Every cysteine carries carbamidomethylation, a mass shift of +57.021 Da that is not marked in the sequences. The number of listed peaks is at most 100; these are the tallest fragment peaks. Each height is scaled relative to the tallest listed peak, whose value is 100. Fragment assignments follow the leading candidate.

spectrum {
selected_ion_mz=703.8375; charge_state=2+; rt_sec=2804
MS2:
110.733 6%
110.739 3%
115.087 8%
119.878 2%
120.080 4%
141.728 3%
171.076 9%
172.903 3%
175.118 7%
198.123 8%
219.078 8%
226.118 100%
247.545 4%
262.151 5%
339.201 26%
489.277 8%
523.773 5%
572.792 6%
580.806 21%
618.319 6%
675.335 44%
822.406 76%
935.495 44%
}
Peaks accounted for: immonium F 120.08, y1 175.12, PQ-CO internal 198.12, a2 219.08, PQ internal 226.12, y2 262.15, PQI internal 339.20, y4 489.28, y10++ 580.81, y5 618.32, y6 675.34, y7 822.41, y8 935.50
Proposed peptides:
1. DMPQIFGEQVSR	0.99
Elemental formula: C60H95N17O20S; Precursor mass error: -3.9 ppm

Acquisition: The sample analysed here came from Homo sapiens. MS/MS fragmentation: HCD.